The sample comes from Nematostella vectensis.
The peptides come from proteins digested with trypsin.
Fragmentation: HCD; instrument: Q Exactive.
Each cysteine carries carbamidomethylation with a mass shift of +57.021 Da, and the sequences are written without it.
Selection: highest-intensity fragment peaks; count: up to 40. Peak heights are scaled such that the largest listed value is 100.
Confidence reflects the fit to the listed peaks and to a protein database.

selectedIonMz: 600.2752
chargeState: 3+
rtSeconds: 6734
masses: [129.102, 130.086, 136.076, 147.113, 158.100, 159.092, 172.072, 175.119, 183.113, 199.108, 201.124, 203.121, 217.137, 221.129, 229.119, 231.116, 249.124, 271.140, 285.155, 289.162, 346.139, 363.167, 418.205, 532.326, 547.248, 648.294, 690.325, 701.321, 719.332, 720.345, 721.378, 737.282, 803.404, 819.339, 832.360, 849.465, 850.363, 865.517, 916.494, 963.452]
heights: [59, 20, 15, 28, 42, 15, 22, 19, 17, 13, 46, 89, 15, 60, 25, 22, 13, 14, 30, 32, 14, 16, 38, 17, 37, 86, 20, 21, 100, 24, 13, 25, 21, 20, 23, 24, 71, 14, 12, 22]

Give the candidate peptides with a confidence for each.
TFNMQDVLMATEENR (confidence 99%)

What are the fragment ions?
* 175.119 = y1
* 221.129 = a2
* 231.116 = b2-H2O
* 249.124 = b2
* 289.162 = y2
* 346.139 = b3-NH3
* 363.167 = b3
* 418.205 = y3
* 547.248 = y4
* 648.294 = y5
* 701.321 = y6-H2O
* 719.332 = y6
* 819.339 = b7-NH3
* 832.360 = y7-H2O
* 850.363 = y7
* 963.452 = y8